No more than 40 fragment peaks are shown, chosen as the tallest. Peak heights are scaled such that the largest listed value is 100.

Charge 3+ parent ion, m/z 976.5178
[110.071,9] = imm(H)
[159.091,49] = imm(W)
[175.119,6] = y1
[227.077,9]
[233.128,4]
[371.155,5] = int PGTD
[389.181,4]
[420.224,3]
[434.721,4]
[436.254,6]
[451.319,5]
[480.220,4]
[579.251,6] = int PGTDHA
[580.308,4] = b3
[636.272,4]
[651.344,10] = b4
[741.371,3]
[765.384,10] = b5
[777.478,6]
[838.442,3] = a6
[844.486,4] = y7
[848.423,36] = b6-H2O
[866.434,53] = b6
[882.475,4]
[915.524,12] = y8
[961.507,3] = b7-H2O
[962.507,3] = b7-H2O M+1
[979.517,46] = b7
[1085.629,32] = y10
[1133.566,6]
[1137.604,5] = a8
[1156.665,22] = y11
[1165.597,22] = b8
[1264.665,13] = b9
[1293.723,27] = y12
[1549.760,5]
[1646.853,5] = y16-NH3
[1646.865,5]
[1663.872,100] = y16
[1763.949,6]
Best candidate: [TMTpro]-M[Oxidation]AGANTLWVPGTDHAGIATQIVVER, probability 0.99
Modifications: a TMTpro tag on the N-terminus and oxidation on M1; Precursor error: +0.7 ppm; Matched intensity: 86%; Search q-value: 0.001

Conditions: The digest was prepared with trypsin. Which instrument? Orbitrap Exploris 480. Charge deconvolution was applied to those fragments whose charge was readable.